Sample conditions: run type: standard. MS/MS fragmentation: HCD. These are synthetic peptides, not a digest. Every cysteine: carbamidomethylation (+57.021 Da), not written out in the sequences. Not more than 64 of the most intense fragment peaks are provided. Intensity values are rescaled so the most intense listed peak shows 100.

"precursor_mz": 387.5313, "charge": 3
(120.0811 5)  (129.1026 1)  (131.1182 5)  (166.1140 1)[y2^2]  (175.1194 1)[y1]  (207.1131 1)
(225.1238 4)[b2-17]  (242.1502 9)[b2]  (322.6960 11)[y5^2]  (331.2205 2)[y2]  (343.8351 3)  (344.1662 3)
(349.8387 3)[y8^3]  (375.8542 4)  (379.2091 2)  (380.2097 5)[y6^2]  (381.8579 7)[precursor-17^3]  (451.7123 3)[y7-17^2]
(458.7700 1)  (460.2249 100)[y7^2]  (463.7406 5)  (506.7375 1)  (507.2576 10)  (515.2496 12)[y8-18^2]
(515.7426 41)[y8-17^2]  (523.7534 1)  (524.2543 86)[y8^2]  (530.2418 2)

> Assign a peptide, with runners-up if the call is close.
* IQCDALERR (99%)